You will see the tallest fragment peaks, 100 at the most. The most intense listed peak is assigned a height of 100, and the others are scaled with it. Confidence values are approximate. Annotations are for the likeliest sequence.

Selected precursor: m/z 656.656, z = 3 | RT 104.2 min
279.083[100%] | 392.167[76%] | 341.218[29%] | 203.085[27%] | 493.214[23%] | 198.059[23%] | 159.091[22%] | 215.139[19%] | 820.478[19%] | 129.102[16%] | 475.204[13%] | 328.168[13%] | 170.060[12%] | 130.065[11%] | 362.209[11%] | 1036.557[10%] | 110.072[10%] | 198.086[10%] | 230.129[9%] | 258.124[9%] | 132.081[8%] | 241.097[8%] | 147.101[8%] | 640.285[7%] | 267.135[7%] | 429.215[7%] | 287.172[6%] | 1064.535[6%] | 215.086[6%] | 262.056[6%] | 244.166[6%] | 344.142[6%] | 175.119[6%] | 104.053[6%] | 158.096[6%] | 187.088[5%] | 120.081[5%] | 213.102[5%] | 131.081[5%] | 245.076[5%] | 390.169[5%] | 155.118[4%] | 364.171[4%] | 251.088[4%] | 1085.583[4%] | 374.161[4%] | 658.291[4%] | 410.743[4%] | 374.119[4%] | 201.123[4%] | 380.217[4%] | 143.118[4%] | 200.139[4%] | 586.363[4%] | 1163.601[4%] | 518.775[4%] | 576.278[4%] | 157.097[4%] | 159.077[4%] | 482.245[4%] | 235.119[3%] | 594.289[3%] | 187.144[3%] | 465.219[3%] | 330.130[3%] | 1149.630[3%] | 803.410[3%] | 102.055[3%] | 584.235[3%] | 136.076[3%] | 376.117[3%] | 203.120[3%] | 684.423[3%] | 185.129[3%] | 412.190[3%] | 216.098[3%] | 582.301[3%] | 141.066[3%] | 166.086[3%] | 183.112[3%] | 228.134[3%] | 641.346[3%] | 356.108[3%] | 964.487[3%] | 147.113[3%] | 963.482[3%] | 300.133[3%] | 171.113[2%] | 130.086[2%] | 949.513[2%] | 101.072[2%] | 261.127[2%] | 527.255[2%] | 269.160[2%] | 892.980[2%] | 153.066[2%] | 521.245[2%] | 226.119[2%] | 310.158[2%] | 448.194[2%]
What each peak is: 102.06 immonium E; 104.05 immonium M; 110.07 immonium H; 131.08 a2; 141.07 b2-H2O; 159.08 b2; 175.12 y1; 198.09 b3-H2O; 216.10 b3; 410.74 y7²⁺; 518.78 y9²⁺; 586.36 y5; 820.48 y7; 949.51 y8; 1036.56 y9; 1149.63 y10
Interpretation: ASGVEDEMLSEPHANLLR
Estimated confidence: 90%
Modified residues: none
Explained intensity: 12%
Cleavages seen: 8 of 17
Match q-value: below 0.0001
Species: Chlamydomonas reinhardtii
Observed mass: 1966.946 Da
Order not shown by the fragments: A1-S2, V4-M8, P12-H13, A14-L17

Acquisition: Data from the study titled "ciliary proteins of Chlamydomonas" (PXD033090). Sample species: Chlamydomonas reinhardtii. The study asks how different transition zone proteins control the protein composition of cilia in Chlamydomonas reinhardtii. Cilia were isolated from wild type and three transition zone mutants (tctn1, cep290, nphp4) and profiled by label-free proteomics. Conditions of this sample: strain: 21gr (CC-1690, mt+); genotype: wild type; material: cilia. Digest: trypsin. Instrument: Q Exactive HF; fragmentation: HCD.